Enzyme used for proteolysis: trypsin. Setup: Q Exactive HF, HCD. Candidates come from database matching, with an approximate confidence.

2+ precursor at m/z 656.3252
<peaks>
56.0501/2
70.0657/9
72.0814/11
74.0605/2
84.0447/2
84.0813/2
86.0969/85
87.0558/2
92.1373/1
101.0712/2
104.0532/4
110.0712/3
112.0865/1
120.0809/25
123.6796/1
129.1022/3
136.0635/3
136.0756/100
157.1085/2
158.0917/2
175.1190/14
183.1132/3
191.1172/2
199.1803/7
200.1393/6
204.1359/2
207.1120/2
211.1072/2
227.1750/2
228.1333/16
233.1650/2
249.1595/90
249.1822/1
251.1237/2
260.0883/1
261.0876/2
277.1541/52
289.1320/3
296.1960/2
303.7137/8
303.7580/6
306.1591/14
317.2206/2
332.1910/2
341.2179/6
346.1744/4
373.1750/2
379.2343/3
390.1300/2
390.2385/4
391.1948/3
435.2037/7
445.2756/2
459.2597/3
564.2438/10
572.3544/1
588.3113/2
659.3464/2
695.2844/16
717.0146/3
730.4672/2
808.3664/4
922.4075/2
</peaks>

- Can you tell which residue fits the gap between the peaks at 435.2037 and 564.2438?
  It works out to 129.0401, which fits glutamate (E) (residue mass 129.0426).

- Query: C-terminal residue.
  R = arginine.

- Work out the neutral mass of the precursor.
  First m/z − 1.00728, then × 2: 1310.636 Da.

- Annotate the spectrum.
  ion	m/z
y1	175.1190
y2	306.1591
y3	435.2037
y4	564.2438
y5	695.2844
y6	808.3664
y7	922.4075
b2	277.1541
b3	390.2385
y1-H2O	157.1085
y1-NH3	158.0917
y2-NH3	289.1320
a2	249.1595
internal LL-CO	199.1803
internal LN-CO	200.1393
internal LL	227.1750
internal LN	228.1333
internal ME	261.0876
internal LLN	341.2179
internal MEE	390.1300
immonium E-H2O	84.0447
immonium L/I	86.0969
immonium N	87.0558
immonium M	104.0532
immonium R-NH3	112.0865
immonium Y	136.0756

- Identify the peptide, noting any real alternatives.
  1. YLLNLMEEMR 99%

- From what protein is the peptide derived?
  Queuine tRNA-ribosyltransferase (tgt, A0A3F3H0S3), residues 367 to 376.

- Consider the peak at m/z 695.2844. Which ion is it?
  m/z 695.2844 is y5: the last 5 residues (MEEMR), charge 1+.

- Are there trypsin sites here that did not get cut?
  None were missed.

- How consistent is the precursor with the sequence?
  theoretical_mz=656.3254; error=-0.3 ppm.